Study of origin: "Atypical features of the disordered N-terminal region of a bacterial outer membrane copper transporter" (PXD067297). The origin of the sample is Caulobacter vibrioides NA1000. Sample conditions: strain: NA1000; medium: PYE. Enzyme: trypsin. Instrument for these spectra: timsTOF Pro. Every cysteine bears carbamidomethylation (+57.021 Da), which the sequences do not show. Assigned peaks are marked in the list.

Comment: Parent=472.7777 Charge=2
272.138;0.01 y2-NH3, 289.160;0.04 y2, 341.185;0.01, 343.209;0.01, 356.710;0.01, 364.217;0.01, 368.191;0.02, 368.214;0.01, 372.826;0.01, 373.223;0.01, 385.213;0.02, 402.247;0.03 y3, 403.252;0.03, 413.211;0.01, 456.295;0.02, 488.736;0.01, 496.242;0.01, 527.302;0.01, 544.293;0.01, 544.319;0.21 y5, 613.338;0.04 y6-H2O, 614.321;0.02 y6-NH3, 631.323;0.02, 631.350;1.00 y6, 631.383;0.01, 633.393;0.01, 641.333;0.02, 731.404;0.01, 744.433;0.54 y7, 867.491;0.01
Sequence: SLISAALNR, probability 99%
Elemental formula: C40H73N13O13
Intensity explained: 85%
Backbone bonds with an ion: 5 of 8
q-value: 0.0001
Protein: Protein-glutamate methylesterase/protein-glutamine glutaminase 1 (cheB1, O87717)
Taxon: Caulobacter vibrioides